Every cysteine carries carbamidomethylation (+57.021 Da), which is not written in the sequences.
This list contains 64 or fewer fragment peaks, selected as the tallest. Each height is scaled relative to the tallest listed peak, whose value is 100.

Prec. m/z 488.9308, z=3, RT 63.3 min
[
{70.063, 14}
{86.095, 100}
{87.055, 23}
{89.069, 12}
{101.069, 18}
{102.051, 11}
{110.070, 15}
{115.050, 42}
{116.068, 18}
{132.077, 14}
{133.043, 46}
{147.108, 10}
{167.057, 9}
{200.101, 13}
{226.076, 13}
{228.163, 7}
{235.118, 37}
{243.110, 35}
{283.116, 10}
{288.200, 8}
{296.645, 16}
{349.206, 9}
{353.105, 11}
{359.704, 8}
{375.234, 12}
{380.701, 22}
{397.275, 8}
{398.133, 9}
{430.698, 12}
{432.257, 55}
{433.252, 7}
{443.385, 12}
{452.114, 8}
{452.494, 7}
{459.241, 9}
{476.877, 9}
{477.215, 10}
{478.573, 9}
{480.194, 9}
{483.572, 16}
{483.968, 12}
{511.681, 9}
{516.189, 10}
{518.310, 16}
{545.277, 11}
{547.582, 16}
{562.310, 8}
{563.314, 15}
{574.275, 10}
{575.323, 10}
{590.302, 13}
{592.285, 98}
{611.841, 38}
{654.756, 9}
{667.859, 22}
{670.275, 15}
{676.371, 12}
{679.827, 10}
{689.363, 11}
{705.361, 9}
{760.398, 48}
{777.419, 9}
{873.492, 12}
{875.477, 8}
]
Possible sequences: {"(carb)-AQPHIVALCGSLR": 0.75}
Observed mass: 1463.771 Da
Identified fragments:
ion	m/z
imm. L/I	86.095
y5	592.285
y4	432.257
b7	760.398
imm. C(cam)	133.043
b1	115.050
y11²⁺	611.841
int(PH)	235.118
b2	243.110
a1	87.055
y5²⁺	296.645
int(PHIVA)	518.310
y10²⁺	563.314
imm. H	110.070
imm. P	70.063
b5	590.302
b8	873.492
y3	375.234
b6	689.363
b4	477.215
y5-H2O	574.275
y6	705.361
y8	875.477
y2	288.200
a5	562.310

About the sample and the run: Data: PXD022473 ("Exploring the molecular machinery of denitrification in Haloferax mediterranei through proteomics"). The material is from Haloferax mediterranei ATCC 33500. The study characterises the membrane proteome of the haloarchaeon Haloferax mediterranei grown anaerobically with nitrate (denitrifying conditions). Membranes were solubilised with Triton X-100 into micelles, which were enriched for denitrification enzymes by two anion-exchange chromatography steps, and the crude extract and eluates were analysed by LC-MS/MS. Sample conditions: strain: R-4 (ATCC 33500); material: membrane fraction (detergent micelles); genotype: wild type; treatment: anaerobic with 50 mM nitrate (denitrifying); time: 6 days anaerobic incubation; medium: 20% salt water with 0.5% yeast extract; extract: Triton X-100 solubilised membrane proteins; method: reversed-phase peptide LC, positive ESI QTOF, Auto MS/MS. The sample was digested using trypsin. Fragmentation type: CID.